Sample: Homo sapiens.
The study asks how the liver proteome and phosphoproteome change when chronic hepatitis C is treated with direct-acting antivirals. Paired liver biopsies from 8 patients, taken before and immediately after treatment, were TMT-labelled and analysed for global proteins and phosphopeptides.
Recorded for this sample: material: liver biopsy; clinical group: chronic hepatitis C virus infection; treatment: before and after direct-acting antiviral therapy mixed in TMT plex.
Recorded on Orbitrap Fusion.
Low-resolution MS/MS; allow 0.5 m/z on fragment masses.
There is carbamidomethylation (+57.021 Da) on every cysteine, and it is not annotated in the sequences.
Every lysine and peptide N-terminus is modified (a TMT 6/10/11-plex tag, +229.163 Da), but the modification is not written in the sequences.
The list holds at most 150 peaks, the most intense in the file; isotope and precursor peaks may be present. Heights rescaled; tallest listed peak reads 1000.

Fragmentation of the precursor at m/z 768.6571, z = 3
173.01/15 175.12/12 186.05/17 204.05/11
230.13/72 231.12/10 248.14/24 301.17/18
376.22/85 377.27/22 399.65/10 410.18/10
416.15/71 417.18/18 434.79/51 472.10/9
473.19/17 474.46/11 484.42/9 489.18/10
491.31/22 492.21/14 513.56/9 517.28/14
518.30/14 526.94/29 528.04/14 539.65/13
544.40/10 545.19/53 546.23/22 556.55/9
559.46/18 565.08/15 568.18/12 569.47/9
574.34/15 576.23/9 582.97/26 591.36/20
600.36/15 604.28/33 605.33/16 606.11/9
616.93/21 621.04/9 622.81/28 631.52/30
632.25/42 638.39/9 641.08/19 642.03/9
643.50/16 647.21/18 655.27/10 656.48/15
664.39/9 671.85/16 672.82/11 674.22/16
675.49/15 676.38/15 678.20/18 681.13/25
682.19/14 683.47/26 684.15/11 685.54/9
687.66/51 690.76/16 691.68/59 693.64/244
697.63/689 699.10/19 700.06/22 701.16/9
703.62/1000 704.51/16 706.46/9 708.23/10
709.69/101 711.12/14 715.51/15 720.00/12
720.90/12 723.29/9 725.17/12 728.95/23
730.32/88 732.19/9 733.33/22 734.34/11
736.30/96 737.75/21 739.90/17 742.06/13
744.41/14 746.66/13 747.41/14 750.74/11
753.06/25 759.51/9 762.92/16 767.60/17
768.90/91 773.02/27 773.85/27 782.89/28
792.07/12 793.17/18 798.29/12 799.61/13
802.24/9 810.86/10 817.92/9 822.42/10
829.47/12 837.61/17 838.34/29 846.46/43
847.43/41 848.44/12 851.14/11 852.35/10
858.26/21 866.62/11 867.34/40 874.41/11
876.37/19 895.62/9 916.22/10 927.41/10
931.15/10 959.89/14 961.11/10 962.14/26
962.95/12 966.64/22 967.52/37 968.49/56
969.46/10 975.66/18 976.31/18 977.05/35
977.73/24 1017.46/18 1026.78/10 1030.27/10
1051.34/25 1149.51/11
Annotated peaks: no assignments
Candidate sequences: unassigned